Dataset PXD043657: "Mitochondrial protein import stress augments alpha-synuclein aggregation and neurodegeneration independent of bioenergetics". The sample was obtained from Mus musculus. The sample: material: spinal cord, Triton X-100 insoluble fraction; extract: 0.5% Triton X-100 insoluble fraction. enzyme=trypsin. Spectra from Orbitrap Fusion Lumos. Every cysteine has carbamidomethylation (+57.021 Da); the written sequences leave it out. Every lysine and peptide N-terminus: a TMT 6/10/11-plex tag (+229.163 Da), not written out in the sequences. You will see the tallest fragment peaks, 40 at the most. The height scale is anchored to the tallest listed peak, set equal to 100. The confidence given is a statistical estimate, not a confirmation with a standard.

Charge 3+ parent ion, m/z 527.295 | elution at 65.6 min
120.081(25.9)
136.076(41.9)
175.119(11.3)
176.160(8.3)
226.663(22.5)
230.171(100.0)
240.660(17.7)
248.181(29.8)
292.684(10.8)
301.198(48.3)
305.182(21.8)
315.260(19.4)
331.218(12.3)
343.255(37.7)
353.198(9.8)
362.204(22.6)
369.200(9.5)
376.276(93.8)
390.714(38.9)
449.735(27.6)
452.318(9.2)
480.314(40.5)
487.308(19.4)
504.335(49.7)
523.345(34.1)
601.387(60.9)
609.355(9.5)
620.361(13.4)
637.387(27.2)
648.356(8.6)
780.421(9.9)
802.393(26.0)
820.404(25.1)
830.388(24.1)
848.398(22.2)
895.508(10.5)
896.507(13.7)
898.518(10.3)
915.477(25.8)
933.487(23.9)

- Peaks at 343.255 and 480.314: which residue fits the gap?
  A gap of 137.059 fits histidine (H), residue mass 137.059.

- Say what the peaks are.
  y(1)+ (376.276); y(2)+ (523.345); y(3)+ (637.387); b(1)+ (343.255); b(2)+ (480.314); b(2)++ (240.660); b(3)+ (609.355); b(3)++ (305.182); b(4)++ (362.204); b(5)+ (780.421); b(5)++ (390.714); y(3)-NH3+ (620.361); b(4)-H2O++ (353.198); a(1)+ (315.260); a(2)+ (452.318); imm(F) (120.081); imm(Y) (136.076); tag ion (230.171)

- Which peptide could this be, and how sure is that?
  IHENGYNFK - high, 99%

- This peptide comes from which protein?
  Serine/threonine-protein kinase Nek6 (Nek6, Q9ES70), residues 219 to 227; the same sequence is also encoded elsewhere (other genes: 1).